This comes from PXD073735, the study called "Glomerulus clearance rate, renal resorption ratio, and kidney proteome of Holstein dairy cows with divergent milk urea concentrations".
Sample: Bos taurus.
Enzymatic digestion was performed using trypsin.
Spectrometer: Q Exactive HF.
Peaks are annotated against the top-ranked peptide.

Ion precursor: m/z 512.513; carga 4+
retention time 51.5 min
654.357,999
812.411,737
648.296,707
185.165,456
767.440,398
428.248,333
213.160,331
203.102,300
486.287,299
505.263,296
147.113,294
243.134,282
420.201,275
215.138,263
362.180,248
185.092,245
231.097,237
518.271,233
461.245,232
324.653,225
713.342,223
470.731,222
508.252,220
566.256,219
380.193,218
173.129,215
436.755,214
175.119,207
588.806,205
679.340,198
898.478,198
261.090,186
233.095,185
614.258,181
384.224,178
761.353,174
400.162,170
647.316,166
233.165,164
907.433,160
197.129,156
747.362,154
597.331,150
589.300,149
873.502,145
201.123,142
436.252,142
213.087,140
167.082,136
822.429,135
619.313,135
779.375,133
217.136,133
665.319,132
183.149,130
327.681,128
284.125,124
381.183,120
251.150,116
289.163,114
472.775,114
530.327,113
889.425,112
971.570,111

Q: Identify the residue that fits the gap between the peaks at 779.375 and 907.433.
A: That is a gap of 128.058, so it matches glutamine (Q) (residue mass 128.059).

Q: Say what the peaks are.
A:
147.11  y1 +K
597.33  y5
654.36  y6 +G
327.68  y6++
767.44  y7 +L
384.22  y7++
898.48  y8 +M
243.13  b2 +EL
380.19  b3 +H
665.32  b6 +VGE
779.38  b7 +N
907.43  b8 +Q
505.26  y9-H2O++
362.18  b3-H2O
461.25  b4-H2O
518.27  b5-H2O
647.32  b6-H2O
761.35  b7-H2O
381.18  b7-H2O++
889.43  b8-H2O
215.14  a2
508.25  parent-NH3++++

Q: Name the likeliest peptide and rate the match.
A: ELHVGENQIEMLGAEHLK 0.99

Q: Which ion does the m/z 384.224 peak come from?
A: m/z 384.224 corresponds to y7++, i.e. the last 7 residues (LGAEHLK), charge 2+.

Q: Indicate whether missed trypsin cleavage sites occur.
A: None.